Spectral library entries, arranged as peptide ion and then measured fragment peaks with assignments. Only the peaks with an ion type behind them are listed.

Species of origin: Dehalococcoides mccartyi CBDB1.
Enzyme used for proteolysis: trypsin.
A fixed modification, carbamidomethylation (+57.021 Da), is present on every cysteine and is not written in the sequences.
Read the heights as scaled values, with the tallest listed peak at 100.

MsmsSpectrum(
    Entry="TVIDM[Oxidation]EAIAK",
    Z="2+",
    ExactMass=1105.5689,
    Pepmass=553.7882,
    MZ=np.array([129.103,130.086,173.129,183.113,185.165,201.124,213.160,218.150,229.119,314.208,331.235,376.154,392.113,402.272,421.734,444.729,453.734,463.150,503.268,505.196,531.315,614.352,678.351,729.381,758.342,776.353,793.378,842.464,888.452,906.462,1005.531]),
    abundance=np.array([1.6,1.8,100.0,1.3,2.1,39.7,1.0,7.0,2.2,2.3,3.7,1.0,1.0,3.8,1.7,1.4,19.7,3.7,1.7,1.0,3.9,2.2,12.6,10.4,1.4,1.7,48.1,27.4,1.6,96.9,1.9]),
    annotation=["y1-H2O","y1-NH3","a2","b2-H2O","VI-CO internal","b2","VI internal","y2","ID internal","b3","y3","IDM[Oxidation] internal","DM[Oxidation]E internal","y4","y8-CH4SO++","y8-H2O++","y8++","DM[Oxidation]EA internal","y9++","IDM[Oxidation]E internal","y5","y6-CH4SO","y6","y7-CH4SO","b7-H2O","b7","y7","y8-CH4SO","y8-H2O","y8","y9"]
)
Estimated confidence: fairly high

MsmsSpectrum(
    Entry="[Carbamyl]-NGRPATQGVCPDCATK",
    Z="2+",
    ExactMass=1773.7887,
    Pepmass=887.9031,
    MZ=np.array([230.150,248.160,371.179,373.117,479.229,691.310,768.379,809.378,851.343,878.896,879.391,924.464,1007.420,1084.500,1279.552,1296.576,1404.617,1527.640,1628.688]),
    abundance=np.array([5.0,10.7,15.2,4.8,21.7,15.3,5.6,13.2,13.9,19.4,100.0,17.5,5.8,29.7,5.6,32.7,15.0,11.6,6.2]),
    annotation=["y2-H2O","y2","b3","CPD internal","y4","y6","b7","y15++","y7","parent-H2O++","parent-NH3++","b9","y9","b10","b12-NH3","b12","y13","b14","b15"]
)
Estimated confidence: fairly high